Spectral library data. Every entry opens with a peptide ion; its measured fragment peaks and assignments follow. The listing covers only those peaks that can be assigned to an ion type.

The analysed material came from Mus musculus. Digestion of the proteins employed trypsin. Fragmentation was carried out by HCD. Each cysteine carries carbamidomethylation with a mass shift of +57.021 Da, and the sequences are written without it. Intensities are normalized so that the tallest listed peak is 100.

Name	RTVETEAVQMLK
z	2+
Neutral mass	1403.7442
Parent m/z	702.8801
Product m/z	Abundance %	assignment
101.0714	31	imm(Q)
102.0554	11	imm(E)
104.0532	37	imm(M)
112.0872	3	imm(R-NH3)
129.1025	63	y1-H2O
130.0865	50	y1-NH3
147.1129	75	y1
171.1131	6	AV internal
173.1285	6	TV-CO internal
201.1237	6	TV internal
228.1341	14	VQ internal
232.1116	3	QM-CO internal
242.1865	12	y2-H2O
260.1061	6	QM internal
260.1969	43	y2
349.6768	10	b6-H2O++
358.6828	6	b6++
391.2371	21	y3
394.2002	29	b7++
443.7351	15	b8++
486.2679	9	b4
501.2853	3	y4-H2O
502.2695	3	y4-NH3
519.2957	7	y4
587.3163	6	b5
688.3604	7	a6
694.3677	3	precursor-NH3++
699.3305	5	b6-NH3
716.3573	46	b6
759.3987	7	a7
769.3821	6	b7-H2O
770.3696	10	b7-NH3
787.3941	100	b7
858.4666	33	a8
869.4365	2	b8-NH3
886.4614	60	b8
986.5262	24	a9
997.4952	3	b9-NH3
1014.5225	71	b9
1117.5681	35	a10
1145.5634	29	b10
1230.6536	20	a11
1258.6357	14	b11
$$$$
Confidence in the match: near certain

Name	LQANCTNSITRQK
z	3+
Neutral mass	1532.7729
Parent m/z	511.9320
Product m/z	Abundance %	assignment
101.0714	12	imm(Q)
129.1024	39	y1-H2O
130.0865	16	y1-NH3
133.0431	30	imm(C(cam))
147.1129	22	y1
173.1286	7	SI-CO internal
183.1130	7	SI-H2O internal
186.0874	20	AN internal
201.1235	100	SI internal
225.1234	28	b2-NH3
242.1499	42	b2
257.1607	6	y2-H2O
258.1449	9	y2-NH3
275.0808	13	NC internal
313.1870	6	b3
314.1460	11	QAN internal
346.1178	12	ANC internal
431.2724	15	y3
515.2933	14	y4-NH3
532.3204	58	y4
545.7695	6	y9-NH3++
554.2819	18	y9++
611.3040	10	y10++
638.3088	7	y11-NH3++
645.4046	26	y5
646.8221	19	y11++
701.8467	7	y12-H2O++
702.3402	14	y12-NH3++
715.4106	8	y6-NH3
732.4364	43	y6
829.4526	19	y7-NH3
846.4791	47	y7
930.5021	11	y8-NH3
947.5267	35	y8
1107.5580	12	y9
$$$$
Confidence in the match: near certain

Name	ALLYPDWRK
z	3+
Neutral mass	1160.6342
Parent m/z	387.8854
Product m/z	Abundance %	assignment
112.0873	8	imm(R-NH3)
129.1023	82	y1-H2O
130.0863	27	y1-NH3
136.0757	100	imm(Y)
147.1128	38	y1
157.1336	79	a2
159.0915	5	imm(W)
185.1286	17	b2
351.1892	41	y5++
472.2663	4	y3-NH3
489.2929	67	y3
604.3185	17	y4
701.3723	34	y5
864.4354	5	y6
$$$$
Confidence in the match: near certain

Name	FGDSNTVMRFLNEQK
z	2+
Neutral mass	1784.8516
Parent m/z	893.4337
Product m/z	Abundance %	assignment
101.0713	14	imm(Q)
102.0554	7	imm(E)
104.0532	5	imm(M)
120.0811	100	imm(F)
129.1024	59	y1-H2O
130.0863	24	y1-NH3
147.1129	31	y1
177.1023	9	a2
202.0823	9	SN internal
205.0973	20	b2
216.0985	4	NT internal
226.0823	3	NE-H2O internal
244.0925	9	NE internal
257.1606	25	y2-H2O
258.1449	48	y2-NH3
275.1714	18	y2
320.1244	20	b3
386.2028	19	y3-H2O
407.1558	8	b4
501.2306	8	y4-NH3
518.2577	9	y4
605.2211	4	b6-NH3
733.8718	5	y12++
791.3850	10	y13++
917.4877	4	y7-NH3
934.5079	10	y7
1008.4496	9	b9
1048.5245	14	y8-NH3
1065.5551	18	y8
1164.6106	11	y9
1240.6044	11	a11
1265.6521	4	y10
1268.6064	9	b11
1382.6388	8	b12
1483.6895	13	a13
1511.6910	17	b13
1639.7477	4	b14
$$$$
Confidence in the match: near certain